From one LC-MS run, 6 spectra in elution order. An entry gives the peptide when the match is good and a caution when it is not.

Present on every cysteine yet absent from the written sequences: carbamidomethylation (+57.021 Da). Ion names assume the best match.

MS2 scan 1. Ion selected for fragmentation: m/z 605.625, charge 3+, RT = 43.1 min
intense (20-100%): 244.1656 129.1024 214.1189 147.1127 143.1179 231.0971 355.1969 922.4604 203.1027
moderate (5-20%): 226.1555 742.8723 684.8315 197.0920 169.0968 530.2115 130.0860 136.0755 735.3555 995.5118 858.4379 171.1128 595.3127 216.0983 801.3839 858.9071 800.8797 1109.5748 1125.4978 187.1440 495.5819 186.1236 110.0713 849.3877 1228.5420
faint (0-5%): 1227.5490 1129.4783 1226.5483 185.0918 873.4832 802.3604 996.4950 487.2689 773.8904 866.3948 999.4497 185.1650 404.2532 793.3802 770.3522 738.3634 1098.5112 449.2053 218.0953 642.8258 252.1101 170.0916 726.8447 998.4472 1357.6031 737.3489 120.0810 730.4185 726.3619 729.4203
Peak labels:
147.1127: y1
244.1656: y2
729.4203: y7
995.5118: y9
684.8315: y12++
735.3555: y13++
800.8797: y14++
214.1189: b2
129.1024: y1-H2O
130.0860: y1-NH3
226.1555: y2-H2O
355.1969: y3-H2O
726.8447: y13-NH3++
849.3877: y15-NH3++
197.0920: b2-NH3
186.1236: a2
203.1027: internal-ET-CO
231.0971: internal-ET
252.1101: internal-NH
110.0713: imm H
730.4185: y7 13C
801.3839: y14++ 13C
Candidates, best first: {"VNMTCVNHETGVVEPK selected as M+1": 0.99}
Order not fixed by the main ion series: V1-N2, C5-N7, H8-E9, T10-E14

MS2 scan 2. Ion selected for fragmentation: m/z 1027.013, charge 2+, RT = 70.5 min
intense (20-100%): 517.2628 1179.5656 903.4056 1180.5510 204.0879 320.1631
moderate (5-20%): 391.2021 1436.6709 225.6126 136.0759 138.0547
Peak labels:
517.2628: y5
1179.5656: y11
1436.6709: y13
320.1631: b3
391.2021: b4
136.0759: imm Y
Candidates, best first: {"VYGAILEQPSSDLYPN(deam)ASK": 0.80}

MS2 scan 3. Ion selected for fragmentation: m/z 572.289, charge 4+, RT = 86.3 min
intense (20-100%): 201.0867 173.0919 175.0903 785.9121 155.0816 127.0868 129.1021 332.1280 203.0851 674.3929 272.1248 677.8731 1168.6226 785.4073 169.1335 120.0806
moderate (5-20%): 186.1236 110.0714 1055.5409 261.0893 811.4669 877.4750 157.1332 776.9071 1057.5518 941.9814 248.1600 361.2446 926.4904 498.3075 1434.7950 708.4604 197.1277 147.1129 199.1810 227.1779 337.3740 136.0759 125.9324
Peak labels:
147.1129: y1
248.1600: y2
361.2446: y3
498.3075: y4
811.4669: y7
926.4904: y8
1055.5409: y9
1168.6226: y10
785.4073: y14++
877.4750: y16++
941.9814: y17++
201.0867: b2
272.1248: b3
129.1021: y1-H2O
776.9071: y14-NH3++
173.0919: a2
175.0903: internal-AM-CO
186.1236: internal-GK
203.0851: internal-AM
261.0893: internal-ME
332.1280: internal-EAM
110.0714: imm H
785.9121: y14++ 13C
Candidates, best first: {"AEAMEAISEGKLEDAIEHLTK selected as M+1": 0.99}
Order not fixed by the main ion series: A1-E2, A6-I7, S8-K11, A15-E17

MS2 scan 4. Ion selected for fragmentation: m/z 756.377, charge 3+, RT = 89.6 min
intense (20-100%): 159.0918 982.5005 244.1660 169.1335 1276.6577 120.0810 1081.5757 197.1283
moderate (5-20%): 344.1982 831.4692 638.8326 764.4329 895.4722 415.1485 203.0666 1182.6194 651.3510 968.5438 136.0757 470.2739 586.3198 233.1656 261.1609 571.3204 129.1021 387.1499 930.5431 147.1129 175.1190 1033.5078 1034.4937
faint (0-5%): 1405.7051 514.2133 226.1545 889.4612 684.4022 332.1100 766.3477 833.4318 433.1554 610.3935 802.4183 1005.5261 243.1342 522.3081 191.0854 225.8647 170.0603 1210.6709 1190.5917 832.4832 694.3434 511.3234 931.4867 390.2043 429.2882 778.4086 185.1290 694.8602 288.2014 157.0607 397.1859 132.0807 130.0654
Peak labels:
147.1129: y1
244.1660: y2
511.3234: y5
610.3935: y6
1005.5261: y9
1276.6577: y12
638.8326: y12++
1405.7051: y13
833.4318: y15++
931.4867: y17++
129.1021: y1-H2O
226.1545: y2-H2O
694.3434: y13-H2O++
387.1499: b3-H2O
191.0854: a2
344.1982: internal-PVF
390.2043: internal-FLE
120.0810: imm F
159.0918: imm W
Candidates, best first: {"MSWPVFLEPSSEHEVGPIPK selected as M+1": 0.90}
Order not fixed by the main ion series: M1-W3, P4-V5, F6-L7, P9-S11, E12-E14, G16-I18

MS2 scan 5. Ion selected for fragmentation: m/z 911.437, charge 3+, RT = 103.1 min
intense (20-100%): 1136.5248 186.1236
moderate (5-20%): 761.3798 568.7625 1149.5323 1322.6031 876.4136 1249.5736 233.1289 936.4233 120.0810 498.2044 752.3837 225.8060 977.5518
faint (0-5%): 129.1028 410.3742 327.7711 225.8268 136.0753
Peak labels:
761.3798: y7
876.4136: y8
1136.5248: y10
568.7625: y10++
1322.6031: y12
1149.5323: b13
186.1236: a2
498.2044: internal-PDGPM
136.0753: imm Y
Candidates, best first: {"NVPDGPMPGVAGGM(ox)LSVPYDMGGMLPR selected as M+1": 0.30, "NVPDGPM(ox)PGVAGGMLSVPYDMGGMLPR selected as M+1": 0.25}

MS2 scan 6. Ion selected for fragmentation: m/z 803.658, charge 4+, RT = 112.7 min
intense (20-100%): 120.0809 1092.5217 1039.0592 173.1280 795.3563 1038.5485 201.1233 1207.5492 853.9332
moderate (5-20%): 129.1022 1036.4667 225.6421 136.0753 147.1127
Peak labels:
147.1127: y1
795.3563: y6
1092.5217: y9
1207.5492: y10
1038.5485: y19++
201.1233: b2
1036.4667: b11
129.1022: y1-H2O
173.1280: a2
120.0809: imm F
1039.0592: y19++ 13C
Candidates, best first: {"TVDTTGAGDAFVGSLLVSIAKDPSIFQDEEK selected as M+1": 0.60}

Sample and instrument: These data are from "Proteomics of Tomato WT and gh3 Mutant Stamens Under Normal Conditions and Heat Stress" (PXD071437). The sample comes from Solanum lycopersicum. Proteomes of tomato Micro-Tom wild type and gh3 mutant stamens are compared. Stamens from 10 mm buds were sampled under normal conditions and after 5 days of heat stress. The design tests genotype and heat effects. Experimental condition: strain: Micro-Tom; material: stamens from 10 mm floral buds. Digestion: trypsin. Spectra were acquired on Q Exactive.